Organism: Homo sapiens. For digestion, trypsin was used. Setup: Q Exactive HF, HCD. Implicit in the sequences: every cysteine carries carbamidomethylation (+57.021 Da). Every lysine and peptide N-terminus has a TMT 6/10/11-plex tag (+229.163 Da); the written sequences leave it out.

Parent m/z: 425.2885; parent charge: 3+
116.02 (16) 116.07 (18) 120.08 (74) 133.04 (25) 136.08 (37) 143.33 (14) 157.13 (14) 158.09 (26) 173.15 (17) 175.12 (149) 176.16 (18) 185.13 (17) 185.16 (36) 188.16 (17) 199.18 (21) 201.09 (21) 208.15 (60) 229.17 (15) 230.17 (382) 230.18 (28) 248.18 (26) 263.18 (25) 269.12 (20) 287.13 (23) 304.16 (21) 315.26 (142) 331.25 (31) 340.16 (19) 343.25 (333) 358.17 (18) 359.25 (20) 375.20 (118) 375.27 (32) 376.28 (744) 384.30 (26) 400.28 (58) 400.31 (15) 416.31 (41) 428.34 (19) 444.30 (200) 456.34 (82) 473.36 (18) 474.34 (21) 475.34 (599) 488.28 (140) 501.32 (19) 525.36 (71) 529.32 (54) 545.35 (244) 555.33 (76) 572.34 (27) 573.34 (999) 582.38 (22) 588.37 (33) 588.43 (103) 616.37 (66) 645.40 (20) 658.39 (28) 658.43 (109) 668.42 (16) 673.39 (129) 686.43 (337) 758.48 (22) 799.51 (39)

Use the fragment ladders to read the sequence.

Precursor: m/z 425.2885; charge: 3+; neutral mass: 1272.844 Da.

y series (read from the C-terminus; start 19.018, water plus a proton):
y1 376.28: +357.26 = K(+229.16)
y2 475.34: +99.06 = V
y3 588.43: +113.09 = L/I
From the last y ion to the whole peptide (MH+): 685.42 = an open gap

In the b series, reading runs from the N-terminus and begins at a proton (1.007):
b1 343.25: +342.24 = L/I with the terminal +229.16
b2 444.30: +101.05 = T
b3 573.34: +129.04 = E
b4 686.43: +113.09 = L/I
b5 799.51: +113.08 = L/I
Going from the last b ion to the whole peptide (MH+ minus water): 456.33 = a gap that fits K(+229.16) + V (order open)

With a calculated mass of 1272.842 Da, LTELLVK is the matched peptide. Caveat: nothing in these steps tells L from I.

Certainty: 99%
Identified fragments: 230.17 [tag ion], 315.26 [a1], 343.25 [b1], 359.25 [y1-NH3], 376.28 [y1], 416.31 [a2], 444.30 [b2], 475.34 [y2], 545.35 [a3], 555.33 [b3-H2O], 573.34 [b3], 588.43 [y3], 658.43 [a4], 668.42 [b4-H2O], 686.43 [b4], 799.51 [b5]
Probable co-eluting peptide: LLCGLLAER (3+), giving 175.12 [y1], 304.16 [y2], 375.20 [y3], 456.34 [b2], 488.28 [y4], 616.37 [b3], 658.39 [y6], 673.39 [b4]